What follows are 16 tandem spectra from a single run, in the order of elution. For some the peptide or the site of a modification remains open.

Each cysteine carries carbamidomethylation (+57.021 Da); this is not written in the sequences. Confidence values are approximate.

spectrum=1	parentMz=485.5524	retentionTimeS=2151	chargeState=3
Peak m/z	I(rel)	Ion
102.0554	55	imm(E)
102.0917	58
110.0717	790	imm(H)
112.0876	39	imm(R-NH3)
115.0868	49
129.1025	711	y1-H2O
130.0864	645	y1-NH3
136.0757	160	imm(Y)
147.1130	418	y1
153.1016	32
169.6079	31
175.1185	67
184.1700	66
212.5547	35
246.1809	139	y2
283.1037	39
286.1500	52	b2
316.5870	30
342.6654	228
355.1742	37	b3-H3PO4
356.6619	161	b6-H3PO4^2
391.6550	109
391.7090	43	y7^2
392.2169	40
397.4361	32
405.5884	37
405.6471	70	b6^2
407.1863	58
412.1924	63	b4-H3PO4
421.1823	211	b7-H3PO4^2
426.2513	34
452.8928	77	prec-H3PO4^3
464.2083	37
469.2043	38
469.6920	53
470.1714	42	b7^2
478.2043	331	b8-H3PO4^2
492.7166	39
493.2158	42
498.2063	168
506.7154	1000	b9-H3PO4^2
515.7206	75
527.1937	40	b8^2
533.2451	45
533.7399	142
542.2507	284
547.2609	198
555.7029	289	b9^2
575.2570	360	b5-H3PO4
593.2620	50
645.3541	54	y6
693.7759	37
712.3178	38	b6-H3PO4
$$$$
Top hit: RES[+79.9663]GYHENGVVK, confident, 99%
Modified residues: phosphorylation on S3; Bond coverage: 8 of 11; Protein: Translocating chain-associated membrane protein 2 (TRAM2, Q15035); Position in protein: 344-355

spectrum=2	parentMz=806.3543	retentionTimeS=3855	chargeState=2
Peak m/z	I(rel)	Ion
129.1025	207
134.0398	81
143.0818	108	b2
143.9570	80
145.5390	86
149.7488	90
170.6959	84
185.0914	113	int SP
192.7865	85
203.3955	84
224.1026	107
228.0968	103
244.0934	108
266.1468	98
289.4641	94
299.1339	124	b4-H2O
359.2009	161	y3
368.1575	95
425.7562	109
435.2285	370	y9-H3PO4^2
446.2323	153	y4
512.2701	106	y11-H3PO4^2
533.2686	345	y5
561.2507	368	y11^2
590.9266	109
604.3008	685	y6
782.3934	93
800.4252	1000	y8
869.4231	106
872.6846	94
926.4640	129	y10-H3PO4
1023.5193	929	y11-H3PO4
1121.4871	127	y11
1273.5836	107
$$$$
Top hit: AASSSSPGS[+79.9663]PVASSPSR, confident, 99%
Modified residues: phosphorylation on S9; Bond coverage: 7 of 16; Protein: Golgi-specific brefeldin A-resistance guanine nucleotide exchange factor 1 (GBF1, Q92538); Position in protein: 1777-1793

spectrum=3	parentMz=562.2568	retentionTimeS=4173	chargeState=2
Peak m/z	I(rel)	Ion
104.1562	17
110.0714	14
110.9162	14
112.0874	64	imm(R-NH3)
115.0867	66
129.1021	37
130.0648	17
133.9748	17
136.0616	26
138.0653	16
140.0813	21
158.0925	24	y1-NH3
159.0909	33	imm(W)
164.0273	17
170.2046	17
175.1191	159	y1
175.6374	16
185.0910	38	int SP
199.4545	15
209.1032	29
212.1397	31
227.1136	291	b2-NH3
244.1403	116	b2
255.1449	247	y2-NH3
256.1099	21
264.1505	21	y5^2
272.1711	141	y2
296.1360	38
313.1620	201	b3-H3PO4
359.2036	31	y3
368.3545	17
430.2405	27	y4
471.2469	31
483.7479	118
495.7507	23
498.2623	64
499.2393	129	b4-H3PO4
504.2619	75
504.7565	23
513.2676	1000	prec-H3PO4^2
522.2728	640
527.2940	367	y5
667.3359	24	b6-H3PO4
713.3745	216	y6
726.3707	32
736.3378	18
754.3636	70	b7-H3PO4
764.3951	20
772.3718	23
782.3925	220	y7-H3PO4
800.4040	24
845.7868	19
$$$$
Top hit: SRS[+79.9663]WPASPR, confident, 99%
Modified residues: phosphorylation on S3; Bond coverage: 7 of 8; Protein: Prostate tumor-overexpressed gene 1 protein (PTOV1, Q86YD1); Position in protein: 34-42

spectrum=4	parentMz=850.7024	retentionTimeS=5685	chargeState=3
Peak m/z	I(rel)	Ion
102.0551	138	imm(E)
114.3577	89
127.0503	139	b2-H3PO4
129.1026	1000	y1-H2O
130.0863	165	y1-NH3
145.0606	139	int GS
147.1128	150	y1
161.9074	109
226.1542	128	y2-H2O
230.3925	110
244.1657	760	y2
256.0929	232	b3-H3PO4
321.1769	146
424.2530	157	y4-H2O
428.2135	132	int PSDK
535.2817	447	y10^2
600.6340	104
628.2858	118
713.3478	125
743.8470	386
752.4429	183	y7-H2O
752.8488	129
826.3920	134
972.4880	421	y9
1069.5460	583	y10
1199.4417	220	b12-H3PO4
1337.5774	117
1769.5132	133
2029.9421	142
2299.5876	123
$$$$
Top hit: GS[+79.9663]ETGSETHESDLAPSDKEAPTPK, unlikely, 30%; alternatively GSETGS[+79.9663]ETHESDLAPSDKEAPTPK, unlikely, 20%; alternatively GSETGSETHES[+79.9663]DLAPSDKEAPTPK, unlikely, 20%; alternatively GSETGSET[+79.9663]HESDLAPSDKEAPTPK, unlikely, 10%
Same sequence; the site is what is uncertain.

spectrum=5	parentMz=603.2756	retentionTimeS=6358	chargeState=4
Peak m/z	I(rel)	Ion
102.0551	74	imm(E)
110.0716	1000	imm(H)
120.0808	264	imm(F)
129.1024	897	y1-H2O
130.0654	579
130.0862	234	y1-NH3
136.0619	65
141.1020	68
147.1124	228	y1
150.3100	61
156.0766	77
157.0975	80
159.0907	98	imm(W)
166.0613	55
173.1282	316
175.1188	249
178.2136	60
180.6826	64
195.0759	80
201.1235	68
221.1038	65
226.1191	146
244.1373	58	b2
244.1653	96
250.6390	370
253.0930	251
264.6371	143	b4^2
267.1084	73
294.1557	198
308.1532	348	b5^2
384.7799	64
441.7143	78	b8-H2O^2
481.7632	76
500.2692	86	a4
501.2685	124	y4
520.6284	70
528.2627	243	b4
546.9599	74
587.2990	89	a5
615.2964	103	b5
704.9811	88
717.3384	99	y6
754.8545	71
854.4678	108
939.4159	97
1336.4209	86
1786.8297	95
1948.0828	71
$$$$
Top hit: SRFHSPSTTWS[+79.9663]PNKDTPQEK, unlikely, 35%; alternatively SRFHSPS[+79.9663]TTWSPNKDTPQEK, unlikely, 30%; alternatively SRFHSPST[+79.9663]TWSPNKDTPQEK, unlikely, 20%
Same sequence; the site is what is uncertain.
Protein: Protein SCAF11 (SCAF11, Q99590); Position in protein: 792-811

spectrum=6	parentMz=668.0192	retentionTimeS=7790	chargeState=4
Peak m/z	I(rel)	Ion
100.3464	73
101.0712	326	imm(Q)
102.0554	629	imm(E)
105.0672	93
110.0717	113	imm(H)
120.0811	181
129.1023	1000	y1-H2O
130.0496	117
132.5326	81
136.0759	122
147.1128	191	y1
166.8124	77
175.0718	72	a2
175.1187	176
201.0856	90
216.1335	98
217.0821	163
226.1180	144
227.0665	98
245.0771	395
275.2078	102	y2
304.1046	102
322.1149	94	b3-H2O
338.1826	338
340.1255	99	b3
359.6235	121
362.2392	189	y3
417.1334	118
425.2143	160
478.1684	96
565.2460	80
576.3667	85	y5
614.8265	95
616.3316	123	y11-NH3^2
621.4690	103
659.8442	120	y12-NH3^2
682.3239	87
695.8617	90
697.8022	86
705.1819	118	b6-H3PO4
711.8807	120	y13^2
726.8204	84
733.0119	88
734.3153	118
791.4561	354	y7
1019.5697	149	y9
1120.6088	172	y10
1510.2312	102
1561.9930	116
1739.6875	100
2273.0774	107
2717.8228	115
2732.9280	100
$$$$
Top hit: DSHS[+79.9663]S[+79.9663]EEDEASSQTDLSQTISKK, possible, 60%; alternatively DS[+79.9663]HS[+79.9663]SEEDEASSQTDLSQTISKK, unlikely, 10%; alternatively DS[+79.9663]HSS[+79.9663]EEDEASSQTDLSQTISKK, unlikely, 10%
Same sequence; the site is what is uncertain.

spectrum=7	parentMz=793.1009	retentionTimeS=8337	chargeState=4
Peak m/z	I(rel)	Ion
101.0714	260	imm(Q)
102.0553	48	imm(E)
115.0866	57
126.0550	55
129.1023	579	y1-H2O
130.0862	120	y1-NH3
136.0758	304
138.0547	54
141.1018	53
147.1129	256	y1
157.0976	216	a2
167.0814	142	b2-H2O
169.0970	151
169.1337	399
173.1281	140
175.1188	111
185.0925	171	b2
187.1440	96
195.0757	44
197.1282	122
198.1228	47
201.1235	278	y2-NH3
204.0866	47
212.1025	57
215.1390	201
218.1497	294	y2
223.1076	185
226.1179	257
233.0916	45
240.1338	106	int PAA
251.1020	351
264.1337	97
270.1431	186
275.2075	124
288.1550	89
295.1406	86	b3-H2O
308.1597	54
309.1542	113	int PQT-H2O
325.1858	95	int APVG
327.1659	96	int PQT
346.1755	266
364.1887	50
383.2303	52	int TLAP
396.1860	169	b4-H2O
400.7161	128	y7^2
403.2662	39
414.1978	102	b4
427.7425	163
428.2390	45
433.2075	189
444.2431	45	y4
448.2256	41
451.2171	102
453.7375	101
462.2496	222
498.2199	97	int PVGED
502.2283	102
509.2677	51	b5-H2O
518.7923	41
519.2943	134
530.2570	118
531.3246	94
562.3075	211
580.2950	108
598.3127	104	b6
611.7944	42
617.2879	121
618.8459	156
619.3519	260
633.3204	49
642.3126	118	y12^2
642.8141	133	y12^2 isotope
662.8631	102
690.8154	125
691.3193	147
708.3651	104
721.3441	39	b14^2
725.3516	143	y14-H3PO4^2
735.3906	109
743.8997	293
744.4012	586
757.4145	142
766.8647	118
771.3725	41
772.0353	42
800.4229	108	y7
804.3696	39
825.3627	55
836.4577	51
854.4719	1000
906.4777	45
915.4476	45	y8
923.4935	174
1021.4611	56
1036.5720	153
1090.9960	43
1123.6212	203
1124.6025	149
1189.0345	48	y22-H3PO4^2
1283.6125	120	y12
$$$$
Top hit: SPQTLAPVGEDAM[+15.9949]KT[+79.9663]PS[+79.9663]PAAEDAREPEAK, probable, 90%
Modified residues: oxidation on M13, phosphorylation on T15 and phosphorylation on S17; Bond coverage: 10 of 28; Protein: Symplekin (SYMPK, Q92797); Position in protein: 1243-1271

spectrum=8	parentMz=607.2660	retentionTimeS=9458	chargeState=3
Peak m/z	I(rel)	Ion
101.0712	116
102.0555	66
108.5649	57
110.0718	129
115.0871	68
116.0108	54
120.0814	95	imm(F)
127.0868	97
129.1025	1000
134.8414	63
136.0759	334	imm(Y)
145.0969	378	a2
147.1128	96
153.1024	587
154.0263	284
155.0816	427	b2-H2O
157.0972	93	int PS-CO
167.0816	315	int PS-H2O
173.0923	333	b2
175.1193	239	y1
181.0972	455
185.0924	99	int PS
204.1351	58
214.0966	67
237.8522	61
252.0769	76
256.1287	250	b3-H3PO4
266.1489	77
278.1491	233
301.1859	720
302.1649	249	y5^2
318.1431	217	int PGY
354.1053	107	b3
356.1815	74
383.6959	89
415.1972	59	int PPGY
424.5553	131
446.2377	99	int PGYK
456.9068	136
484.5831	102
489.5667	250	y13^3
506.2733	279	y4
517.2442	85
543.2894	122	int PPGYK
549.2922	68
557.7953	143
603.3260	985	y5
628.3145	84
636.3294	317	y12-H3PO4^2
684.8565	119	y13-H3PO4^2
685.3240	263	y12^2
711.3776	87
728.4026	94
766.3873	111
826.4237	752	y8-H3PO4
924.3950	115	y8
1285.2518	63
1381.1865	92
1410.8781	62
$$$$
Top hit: TAT[+79.9663]PPGYKPGS[+79.9663]PPSFR, likely, 80%; alternatively T[+79.9663]ATPPGYKPGS[+79.9663]PPSFR, unlikely, 5%
Same sequence; the site is what is uncertain.
Protein: Atrophin-1 (ATN1, P54259); Position in protein: 651-666

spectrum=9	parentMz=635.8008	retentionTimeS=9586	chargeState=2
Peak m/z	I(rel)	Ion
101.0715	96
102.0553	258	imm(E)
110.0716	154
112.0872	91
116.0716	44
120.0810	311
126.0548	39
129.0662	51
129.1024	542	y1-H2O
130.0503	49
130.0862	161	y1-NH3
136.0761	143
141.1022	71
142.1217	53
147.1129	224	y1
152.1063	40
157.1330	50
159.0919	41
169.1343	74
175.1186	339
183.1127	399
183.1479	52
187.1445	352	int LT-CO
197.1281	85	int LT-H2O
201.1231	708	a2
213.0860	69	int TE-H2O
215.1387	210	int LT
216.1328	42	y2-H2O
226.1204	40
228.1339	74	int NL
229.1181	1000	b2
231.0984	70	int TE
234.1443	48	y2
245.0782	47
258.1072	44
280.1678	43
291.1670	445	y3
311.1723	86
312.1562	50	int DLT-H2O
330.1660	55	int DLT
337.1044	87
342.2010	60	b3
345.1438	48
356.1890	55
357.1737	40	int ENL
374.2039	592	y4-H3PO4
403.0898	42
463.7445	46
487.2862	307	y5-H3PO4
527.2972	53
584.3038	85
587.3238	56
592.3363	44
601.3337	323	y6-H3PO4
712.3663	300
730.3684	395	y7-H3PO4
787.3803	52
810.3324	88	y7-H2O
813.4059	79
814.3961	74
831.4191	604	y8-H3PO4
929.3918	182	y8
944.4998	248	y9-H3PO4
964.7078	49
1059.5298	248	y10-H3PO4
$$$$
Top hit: LDLTENLT[+79.9663]GSK, confident, 98%
Modified residues: phosphorylation on T8; Bond coverage: 5 of 10; Protein: Proliferation marker protein Ki-67 (MKI67, P46013)

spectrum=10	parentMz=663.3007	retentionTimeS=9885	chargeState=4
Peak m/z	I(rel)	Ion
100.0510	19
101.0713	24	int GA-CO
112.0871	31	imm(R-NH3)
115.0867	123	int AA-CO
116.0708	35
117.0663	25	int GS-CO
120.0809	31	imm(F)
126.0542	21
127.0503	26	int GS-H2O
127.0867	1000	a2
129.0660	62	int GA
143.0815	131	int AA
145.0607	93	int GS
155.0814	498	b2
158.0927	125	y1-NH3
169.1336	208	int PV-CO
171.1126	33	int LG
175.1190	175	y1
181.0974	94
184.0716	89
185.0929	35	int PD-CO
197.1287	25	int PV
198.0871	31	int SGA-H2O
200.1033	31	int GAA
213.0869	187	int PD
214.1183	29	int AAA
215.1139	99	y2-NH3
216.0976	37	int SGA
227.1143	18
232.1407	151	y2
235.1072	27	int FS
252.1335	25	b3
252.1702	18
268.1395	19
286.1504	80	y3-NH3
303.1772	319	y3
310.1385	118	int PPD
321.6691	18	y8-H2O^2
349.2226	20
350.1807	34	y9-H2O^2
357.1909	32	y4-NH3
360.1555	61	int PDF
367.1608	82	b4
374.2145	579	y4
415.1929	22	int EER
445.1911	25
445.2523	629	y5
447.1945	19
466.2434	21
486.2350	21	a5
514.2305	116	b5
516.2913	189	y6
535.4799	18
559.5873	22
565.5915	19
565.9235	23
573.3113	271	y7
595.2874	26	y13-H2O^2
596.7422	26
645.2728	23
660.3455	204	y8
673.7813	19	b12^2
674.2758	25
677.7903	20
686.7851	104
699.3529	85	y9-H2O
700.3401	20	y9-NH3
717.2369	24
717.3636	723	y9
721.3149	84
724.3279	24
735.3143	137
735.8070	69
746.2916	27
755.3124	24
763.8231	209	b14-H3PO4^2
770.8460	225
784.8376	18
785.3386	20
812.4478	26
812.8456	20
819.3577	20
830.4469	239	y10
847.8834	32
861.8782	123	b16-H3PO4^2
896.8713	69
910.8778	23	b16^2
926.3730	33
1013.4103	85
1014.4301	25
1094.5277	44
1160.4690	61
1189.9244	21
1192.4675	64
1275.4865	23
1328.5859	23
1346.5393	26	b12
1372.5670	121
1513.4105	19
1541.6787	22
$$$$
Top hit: GPPDFSSDEEREPT[+79.9663]PVLGSGAAAAGR, probable, 85%; alternatively GPPDFS[+79.9663]SDEEREPTPVLGSGAAAAGR, unlikely, 5%; alternatively GPPDFSS[+79.9663]DEEREPTPVLGSGAAAAGR, unlikely, 5%
Same sequence; the site is what is uncertain.
Modified residues: phosphorylation on T14; Bond coverage: 15 of 25; Protein: Lamina-associated polypeptide 2, isoform alpha (TMPO, P42166); Position in protein: 61-86

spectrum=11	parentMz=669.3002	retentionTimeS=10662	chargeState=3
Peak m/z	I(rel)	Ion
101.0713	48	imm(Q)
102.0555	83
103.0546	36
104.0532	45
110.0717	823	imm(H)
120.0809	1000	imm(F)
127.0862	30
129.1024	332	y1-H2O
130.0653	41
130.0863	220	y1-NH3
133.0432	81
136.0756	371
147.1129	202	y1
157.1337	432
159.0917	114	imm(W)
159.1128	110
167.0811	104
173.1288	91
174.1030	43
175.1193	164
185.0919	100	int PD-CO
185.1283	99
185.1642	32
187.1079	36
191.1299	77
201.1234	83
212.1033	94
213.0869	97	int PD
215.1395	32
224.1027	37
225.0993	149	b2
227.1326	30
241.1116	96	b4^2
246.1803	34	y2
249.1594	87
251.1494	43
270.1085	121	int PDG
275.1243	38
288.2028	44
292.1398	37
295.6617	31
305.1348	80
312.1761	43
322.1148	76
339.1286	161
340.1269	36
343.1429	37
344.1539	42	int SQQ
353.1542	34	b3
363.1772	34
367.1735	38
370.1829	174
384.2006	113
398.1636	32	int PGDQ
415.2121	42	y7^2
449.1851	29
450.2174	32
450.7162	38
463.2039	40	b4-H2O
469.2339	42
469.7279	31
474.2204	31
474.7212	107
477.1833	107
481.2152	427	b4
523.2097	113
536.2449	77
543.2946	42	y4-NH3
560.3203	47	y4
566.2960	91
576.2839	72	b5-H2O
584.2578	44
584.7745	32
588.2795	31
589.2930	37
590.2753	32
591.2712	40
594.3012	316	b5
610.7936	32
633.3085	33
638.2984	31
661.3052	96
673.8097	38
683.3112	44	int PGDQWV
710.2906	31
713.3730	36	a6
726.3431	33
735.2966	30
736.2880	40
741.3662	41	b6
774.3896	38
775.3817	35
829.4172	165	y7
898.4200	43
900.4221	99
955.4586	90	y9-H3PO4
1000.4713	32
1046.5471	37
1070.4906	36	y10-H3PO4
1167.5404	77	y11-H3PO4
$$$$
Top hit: HSQQLFPDGS[+79.9663]PGDQWVK, confident, 99%
Modified residues: phosphorylation on S10; Bond coverage: 9 of 16; Protein: m7GpppN-mRNA hydrolase (DCP2, Q8IU60); Position in protein: 275-291

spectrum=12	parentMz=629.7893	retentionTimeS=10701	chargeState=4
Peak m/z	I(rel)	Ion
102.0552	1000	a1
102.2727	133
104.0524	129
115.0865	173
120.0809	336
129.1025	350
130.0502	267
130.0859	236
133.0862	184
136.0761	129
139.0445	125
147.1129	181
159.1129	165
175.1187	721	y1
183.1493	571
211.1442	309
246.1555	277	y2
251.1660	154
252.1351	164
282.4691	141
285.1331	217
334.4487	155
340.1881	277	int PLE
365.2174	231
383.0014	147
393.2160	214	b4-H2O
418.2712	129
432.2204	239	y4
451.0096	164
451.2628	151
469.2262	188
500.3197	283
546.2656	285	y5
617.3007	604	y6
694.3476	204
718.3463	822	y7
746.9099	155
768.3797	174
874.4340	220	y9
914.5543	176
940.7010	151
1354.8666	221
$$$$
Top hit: EPALPLEPDSGGNTS[+79.9663]PGVTANGEAR, possible, 55%; alternatively EPALPLEPDS[+79.9663]GGNTSPGVTANGEAR, unlikely, 20%; alternatively EPALPLEPDSGGNT[+79.9663]SPGVTANGEAR, unlikely, 15%
Same sequence; the site is what is uncertain.
Protein: Rho guanine nucleotide exchange factor 2 (ARHGEF2, Q92974); Position in protein: 682-706

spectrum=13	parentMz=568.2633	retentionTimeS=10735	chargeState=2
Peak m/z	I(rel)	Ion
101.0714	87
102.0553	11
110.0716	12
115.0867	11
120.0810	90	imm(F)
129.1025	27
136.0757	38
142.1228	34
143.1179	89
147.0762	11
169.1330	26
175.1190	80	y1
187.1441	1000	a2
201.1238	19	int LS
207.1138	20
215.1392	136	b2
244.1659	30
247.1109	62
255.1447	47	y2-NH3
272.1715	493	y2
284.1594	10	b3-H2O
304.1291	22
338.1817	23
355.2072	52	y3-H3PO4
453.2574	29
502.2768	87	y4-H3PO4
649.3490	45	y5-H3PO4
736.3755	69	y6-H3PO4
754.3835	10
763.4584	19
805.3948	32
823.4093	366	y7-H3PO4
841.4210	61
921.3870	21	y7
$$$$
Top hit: TLSSFFT[+79.9663]PR, confident, 98%
Modified residues: phosphorylation on T7; Bond coverage: 3 of 8; Protein: DNA ligase 1 (LIG1, P18858); Position in protein: 227-235

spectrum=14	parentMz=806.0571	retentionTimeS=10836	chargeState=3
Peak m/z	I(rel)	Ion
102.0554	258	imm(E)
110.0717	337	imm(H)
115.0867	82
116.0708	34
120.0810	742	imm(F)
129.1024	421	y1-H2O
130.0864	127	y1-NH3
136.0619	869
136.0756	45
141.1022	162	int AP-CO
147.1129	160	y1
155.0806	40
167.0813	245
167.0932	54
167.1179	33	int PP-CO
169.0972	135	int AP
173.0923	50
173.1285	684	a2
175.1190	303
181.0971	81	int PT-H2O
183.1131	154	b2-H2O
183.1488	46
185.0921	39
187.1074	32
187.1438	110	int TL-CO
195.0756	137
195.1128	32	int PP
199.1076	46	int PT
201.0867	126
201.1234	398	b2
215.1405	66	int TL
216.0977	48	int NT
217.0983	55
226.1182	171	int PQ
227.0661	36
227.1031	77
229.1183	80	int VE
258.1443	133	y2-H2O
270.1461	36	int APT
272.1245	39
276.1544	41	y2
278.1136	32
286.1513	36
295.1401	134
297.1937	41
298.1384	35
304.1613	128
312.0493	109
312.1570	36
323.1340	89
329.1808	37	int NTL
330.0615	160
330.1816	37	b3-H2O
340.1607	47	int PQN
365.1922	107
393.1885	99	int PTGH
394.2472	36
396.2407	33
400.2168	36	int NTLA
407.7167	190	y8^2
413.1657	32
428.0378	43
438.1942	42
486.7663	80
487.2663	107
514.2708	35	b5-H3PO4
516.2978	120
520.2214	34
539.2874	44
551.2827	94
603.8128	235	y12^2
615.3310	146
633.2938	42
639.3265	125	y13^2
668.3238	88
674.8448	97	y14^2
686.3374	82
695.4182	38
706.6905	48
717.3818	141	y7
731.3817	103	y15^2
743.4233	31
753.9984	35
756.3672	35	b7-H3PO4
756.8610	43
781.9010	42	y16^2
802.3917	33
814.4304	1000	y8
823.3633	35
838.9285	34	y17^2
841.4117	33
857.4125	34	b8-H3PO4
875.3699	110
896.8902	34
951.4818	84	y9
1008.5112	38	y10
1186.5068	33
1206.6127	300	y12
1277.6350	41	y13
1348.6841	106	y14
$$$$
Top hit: SLFS[+79.9663]PQNTLAAPTGHPPTSGVEK, probable, 95%
Modified residues: phosphorylation on S4; Bond coverage: 13 of 22; Protein: Regulation of nuclear pre-mRNA domain-containing protein 2 (RPRD2, Q5VT52); Position in protein: 973-995

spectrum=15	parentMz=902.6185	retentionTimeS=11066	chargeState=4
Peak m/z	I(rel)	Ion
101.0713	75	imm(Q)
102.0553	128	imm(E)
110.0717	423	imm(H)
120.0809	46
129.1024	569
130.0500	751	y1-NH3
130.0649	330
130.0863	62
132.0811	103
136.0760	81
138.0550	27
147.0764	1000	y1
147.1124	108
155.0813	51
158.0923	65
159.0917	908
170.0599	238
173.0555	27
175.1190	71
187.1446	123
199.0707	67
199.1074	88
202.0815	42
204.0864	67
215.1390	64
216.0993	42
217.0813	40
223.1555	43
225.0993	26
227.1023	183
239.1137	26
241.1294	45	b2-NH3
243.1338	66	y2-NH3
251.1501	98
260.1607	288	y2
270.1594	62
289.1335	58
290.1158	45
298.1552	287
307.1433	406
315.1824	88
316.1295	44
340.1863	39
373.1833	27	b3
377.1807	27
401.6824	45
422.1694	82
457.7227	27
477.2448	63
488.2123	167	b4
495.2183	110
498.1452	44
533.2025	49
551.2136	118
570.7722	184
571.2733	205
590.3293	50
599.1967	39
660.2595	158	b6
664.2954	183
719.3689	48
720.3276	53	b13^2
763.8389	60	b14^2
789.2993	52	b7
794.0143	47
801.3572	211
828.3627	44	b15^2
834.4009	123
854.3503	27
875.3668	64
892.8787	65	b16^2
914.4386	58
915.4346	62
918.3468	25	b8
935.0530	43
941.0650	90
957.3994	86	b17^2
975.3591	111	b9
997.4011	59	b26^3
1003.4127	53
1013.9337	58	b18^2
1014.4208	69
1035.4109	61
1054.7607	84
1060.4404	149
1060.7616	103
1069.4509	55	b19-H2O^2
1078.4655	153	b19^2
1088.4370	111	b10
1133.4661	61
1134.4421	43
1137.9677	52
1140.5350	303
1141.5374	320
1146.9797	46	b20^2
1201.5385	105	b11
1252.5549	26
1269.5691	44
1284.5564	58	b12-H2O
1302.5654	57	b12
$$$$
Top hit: TRDDGDEEGLLTHSEEELEHS[+79.9663]QDTDADDGALQ, possible, 50%; alternatively TRDDGDEEGLLTHSEEELEHSQDT[+79.9663]DADDGALQ, possible, 45%
Same sequence; the site is what is uncertain.
Protein: RNA-binding protein Raly (RALY, Q9UKM9); Position in protein: 275-306

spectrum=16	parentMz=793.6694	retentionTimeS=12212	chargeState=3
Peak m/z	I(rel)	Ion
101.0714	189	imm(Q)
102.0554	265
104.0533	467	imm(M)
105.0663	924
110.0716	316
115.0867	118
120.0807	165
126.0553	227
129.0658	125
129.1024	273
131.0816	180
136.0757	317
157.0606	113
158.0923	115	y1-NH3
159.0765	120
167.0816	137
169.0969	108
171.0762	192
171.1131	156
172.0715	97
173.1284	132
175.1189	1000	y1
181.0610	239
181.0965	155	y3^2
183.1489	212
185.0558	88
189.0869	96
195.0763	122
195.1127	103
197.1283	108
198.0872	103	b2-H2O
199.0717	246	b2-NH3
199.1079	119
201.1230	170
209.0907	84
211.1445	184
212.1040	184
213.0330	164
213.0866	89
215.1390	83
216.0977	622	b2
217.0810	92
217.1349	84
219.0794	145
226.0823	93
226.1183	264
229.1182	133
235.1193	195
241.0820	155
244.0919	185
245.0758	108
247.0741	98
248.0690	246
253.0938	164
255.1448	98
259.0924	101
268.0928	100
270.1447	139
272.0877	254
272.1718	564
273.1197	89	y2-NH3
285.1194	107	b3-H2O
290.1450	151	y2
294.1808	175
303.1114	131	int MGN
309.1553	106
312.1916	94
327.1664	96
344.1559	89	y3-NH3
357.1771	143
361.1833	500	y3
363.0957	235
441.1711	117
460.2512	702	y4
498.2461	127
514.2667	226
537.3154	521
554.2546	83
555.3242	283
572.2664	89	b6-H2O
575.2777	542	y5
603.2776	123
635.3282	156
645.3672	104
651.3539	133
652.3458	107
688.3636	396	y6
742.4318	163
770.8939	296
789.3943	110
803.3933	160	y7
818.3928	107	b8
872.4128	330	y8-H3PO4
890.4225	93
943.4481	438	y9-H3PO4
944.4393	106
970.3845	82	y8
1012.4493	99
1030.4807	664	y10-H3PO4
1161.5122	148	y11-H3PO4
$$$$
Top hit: SQSSSLLDMGNMSAS[+79.9663]DLDVADR, probable, 95%
Modified residues: phosphorylation on S15; Bond coverage: 10 of 21; Protein: Exocyst complex component 1 (EXOC1, Q9NV70); Position in protein: 487-508

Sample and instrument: organism=Homo sapiens. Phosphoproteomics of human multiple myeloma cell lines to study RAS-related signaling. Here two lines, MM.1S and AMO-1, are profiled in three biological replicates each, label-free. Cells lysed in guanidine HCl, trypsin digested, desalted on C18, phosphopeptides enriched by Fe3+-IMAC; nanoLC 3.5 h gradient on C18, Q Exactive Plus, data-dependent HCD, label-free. Experimental condition: health: multiple myeloma; strain: MM.1S; extract: phosphopeptide enrichment (Fe3+-IMAC). Protein cleavage by trypsin. Acquisition: HCD on Q Exactive Plus.